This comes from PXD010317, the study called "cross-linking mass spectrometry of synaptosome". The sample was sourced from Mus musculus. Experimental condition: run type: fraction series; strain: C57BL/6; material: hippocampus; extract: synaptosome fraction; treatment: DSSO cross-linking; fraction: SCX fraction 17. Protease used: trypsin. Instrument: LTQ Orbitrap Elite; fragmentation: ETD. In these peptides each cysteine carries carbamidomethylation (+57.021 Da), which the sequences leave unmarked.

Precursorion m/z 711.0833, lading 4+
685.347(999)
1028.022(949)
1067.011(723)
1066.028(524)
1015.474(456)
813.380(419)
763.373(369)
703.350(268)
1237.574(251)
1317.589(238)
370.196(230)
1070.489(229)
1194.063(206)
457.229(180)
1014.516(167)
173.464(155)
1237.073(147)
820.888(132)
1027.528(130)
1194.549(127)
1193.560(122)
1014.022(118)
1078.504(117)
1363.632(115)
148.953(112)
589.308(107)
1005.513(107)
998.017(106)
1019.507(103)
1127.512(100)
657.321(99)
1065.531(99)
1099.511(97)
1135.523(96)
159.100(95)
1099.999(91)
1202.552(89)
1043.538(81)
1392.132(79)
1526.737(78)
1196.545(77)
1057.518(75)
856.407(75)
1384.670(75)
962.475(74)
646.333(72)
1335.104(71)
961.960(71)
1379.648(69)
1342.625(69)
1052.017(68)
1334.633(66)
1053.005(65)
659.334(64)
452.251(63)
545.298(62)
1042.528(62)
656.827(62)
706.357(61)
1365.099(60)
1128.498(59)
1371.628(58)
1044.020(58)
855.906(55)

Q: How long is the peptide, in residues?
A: The peptide has 25 residues.

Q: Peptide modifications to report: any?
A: No, there is none to report.

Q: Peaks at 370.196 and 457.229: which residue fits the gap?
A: The match is serine (S): gap 87.033, residue mass 87.032.

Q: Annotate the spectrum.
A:
159.100: z1+
370.196: z3+
457.229: z4+
813.380: z7+
656.827: z11++
706.357: z12++
763.373: z13++
820.888: z14++
1070.489: z18++
1127.512: z20++
452.251: c4+
589.308: c5+
646.333: c6+
703.350: c7+
1042.528: c10+
1202.552: c11+
1317.589: c12+
1015.474: c18++
1193.560: c21++
1237.073: c22++
1342.625: c24++
1043.538: c10+ M+1
1194.063: c21++ M+1
1237.574: c22++ M+1

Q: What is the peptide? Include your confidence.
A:
#1 TGIYHGGEPLCDNVNTQRVPCSNPR 99%

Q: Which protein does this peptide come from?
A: Phosphatidylinositol 4,5-bisphosphate 3-kinase catalytic subunit alpha isoform (Pik3ca, P42337), residues 358 to 382.